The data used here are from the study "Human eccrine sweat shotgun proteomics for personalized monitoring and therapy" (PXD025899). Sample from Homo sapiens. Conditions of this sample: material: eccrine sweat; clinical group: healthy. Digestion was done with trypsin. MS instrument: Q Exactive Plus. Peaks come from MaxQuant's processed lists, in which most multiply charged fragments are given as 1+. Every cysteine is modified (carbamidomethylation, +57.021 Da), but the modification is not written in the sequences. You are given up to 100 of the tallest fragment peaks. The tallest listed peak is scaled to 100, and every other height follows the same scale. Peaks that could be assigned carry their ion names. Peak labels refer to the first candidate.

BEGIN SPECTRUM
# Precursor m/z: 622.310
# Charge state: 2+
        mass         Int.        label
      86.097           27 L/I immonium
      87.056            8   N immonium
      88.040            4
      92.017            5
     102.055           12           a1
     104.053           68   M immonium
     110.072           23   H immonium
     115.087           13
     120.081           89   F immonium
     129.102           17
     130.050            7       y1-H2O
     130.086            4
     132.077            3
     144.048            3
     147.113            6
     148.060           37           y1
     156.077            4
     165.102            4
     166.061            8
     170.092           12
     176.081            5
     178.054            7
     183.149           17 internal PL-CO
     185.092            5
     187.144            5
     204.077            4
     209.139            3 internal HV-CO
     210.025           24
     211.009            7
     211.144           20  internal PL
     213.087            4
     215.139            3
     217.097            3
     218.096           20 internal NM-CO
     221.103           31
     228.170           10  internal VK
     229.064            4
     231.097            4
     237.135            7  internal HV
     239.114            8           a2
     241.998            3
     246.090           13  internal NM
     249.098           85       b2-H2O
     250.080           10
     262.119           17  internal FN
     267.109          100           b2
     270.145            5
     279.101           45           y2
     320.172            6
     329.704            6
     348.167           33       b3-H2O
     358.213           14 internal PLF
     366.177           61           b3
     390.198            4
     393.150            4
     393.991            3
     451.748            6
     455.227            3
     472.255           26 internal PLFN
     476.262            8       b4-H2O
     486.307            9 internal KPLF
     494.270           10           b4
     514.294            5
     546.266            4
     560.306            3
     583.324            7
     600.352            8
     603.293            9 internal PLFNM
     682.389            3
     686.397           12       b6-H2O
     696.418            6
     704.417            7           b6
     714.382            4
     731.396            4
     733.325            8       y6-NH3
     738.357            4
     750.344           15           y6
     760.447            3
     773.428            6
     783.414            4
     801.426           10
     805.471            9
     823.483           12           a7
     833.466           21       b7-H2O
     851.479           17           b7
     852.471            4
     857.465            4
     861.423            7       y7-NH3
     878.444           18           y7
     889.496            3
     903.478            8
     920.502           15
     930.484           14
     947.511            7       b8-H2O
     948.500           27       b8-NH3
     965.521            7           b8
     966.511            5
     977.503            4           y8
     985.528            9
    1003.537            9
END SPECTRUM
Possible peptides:
  EHVKPLFNME, probability 99%
Modifications: none; Elemental formula: C56H86N14O16S; Calculated mass: 1242.6067 Da; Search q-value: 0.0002; Protein: Bleomycin hydrolase (BLMH, Q13867); Protein positions: 256-265; Precursor neutral mass: 1242.605 Da; Specificity: one end was not made by the enzyme